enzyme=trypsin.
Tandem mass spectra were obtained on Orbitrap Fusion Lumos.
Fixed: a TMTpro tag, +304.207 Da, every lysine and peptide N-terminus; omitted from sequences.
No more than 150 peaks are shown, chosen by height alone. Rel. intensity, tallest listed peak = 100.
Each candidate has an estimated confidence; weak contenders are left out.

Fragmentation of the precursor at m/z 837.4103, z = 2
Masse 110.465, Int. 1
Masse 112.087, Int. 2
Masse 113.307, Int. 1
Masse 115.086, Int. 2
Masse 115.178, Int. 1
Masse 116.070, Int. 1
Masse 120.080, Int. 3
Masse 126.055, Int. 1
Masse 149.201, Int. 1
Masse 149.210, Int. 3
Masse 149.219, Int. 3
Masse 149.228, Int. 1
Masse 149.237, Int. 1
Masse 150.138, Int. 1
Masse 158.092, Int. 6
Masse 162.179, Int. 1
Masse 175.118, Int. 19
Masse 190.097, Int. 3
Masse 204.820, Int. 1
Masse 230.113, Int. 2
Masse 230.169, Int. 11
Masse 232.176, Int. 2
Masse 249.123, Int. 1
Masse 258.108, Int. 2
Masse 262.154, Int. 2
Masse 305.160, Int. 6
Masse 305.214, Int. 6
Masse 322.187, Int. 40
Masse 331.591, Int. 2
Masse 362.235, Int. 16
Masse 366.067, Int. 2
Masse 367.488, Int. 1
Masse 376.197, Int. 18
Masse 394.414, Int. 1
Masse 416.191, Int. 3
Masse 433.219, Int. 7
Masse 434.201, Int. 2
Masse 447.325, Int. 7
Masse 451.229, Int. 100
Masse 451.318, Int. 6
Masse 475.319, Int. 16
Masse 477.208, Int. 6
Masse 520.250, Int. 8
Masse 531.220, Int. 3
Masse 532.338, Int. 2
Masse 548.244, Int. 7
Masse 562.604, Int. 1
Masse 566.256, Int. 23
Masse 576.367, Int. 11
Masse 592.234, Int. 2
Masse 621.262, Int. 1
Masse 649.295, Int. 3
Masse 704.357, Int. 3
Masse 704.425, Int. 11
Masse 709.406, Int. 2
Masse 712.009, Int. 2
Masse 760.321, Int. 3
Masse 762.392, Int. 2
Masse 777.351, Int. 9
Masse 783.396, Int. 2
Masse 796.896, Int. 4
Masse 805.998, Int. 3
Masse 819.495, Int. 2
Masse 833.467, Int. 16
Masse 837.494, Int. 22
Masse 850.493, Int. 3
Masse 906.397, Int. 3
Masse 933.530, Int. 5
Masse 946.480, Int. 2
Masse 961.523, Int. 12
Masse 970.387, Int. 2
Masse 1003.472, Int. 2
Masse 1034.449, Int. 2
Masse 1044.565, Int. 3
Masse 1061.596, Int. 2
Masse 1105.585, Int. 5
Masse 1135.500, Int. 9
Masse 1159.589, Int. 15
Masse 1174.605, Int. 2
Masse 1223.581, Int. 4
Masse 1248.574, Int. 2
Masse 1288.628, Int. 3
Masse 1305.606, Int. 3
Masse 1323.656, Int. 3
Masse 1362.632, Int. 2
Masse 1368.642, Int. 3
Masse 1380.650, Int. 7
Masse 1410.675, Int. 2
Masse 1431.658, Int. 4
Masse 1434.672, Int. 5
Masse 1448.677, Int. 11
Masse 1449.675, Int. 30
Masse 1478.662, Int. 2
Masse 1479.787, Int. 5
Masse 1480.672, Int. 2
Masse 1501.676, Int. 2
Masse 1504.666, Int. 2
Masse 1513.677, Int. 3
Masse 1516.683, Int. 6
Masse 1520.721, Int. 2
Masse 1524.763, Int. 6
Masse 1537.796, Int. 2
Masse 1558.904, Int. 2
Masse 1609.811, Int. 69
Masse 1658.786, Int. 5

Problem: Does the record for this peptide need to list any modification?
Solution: Yes. Reportable: oxidation on M7 and deamidation on N8.

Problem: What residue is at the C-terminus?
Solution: Arginine, R.

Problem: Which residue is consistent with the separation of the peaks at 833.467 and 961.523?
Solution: The gap equals 128.056 and corresponds to glutamine (Q), which has a residue mass of 128.059.

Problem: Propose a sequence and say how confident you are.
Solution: GITQEQM(ox)N(deam)EFR 0.99

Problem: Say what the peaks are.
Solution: y3 (451.229) | y2 (322.187) | y4 (566.256) | y1 (175.118) | b2 (475.319) | b1 (362.235) | b5 (833.467) | b8-CH4SO (1159.589) | b6 (961.523) | b4 (704.425) | b3 (576.367) | y9-CH4SO (1135.500) | y6-CH4SO (777.351) | y3-H2O (433.219) | y4-H2O (548.244) | a2 (447.325) | y2-NH3 (305.160) | y1-NH3 (158.092) | tag ion (305.214) | a6 (933.530) | b8 (1223.581) | y7-CH4SO (906.397) | b7-CH4SO (1044.565) | b9-CH4SO (1288.628) | imm. F (120.080) | y5-CH4SO (649.295) | y8-CH4SO (1034.449) | internal QE (258.108) | internal TQ (230.113) | y3-NH3 (434.201) | imm. R-NH3 (112.087) | y7 (970.387)

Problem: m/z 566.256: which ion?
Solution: m/z 566.256 = y4; the last 4 residues (NEFR), charge 1+.

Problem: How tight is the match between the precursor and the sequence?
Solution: Taking 837.4098 as the calculated m/z, the error equals +0.5 ppm.